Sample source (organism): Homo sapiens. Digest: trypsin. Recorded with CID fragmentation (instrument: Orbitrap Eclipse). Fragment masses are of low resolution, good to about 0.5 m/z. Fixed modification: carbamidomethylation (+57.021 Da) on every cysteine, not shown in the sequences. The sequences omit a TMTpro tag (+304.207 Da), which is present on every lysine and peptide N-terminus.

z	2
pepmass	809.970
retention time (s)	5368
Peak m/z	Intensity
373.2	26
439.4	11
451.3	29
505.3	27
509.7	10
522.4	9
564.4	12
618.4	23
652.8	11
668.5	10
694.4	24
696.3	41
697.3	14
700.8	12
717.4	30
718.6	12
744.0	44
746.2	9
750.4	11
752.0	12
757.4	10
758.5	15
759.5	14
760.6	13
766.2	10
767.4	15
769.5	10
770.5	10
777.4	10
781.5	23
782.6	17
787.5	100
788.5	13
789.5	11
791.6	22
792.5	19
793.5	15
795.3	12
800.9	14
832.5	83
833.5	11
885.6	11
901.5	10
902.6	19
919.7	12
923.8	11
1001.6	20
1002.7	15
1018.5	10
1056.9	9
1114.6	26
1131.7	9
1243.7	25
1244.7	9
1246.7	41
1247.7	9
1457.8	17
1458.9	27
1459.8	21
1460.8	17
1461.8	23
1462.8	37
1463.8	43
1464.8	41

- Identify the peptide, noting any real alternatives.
  1) AELVDSVLDVVR (confident, 99%)

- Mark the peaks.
  * 787.5 = y7
* 832.5 = b5
* 1246.7 = b9
* 717.4 = b4
* 505.3 = b2
* 1114.6 = y10
* 373.2 = y3
* 1243.7 = y11
* 618.4 = b3
* 1001.6 = y9
* 902.6 = y8
* 1002.7 = y9+i
* 800.9 = p-H2O²⁺
* 788.5 = y7+i
* 919.7 = b6
* 833.5 = b5+i
* 770.5 = y7-NH3
* 901.5 = b6-H2O
* 1018.5 = b7
* 769.5 = y7-H2O
* 1131.7 = b8
* 1247.7 = b9+i
* 1244.7 = y11+i

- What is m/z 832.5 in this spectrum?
  The peak at m/z 832.5 comes from b5, that is, the first 5 residues (AELVD), charge 1+.

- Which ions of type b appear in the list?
  b2, b3, b4, b5, b6, b7, b8 and b9.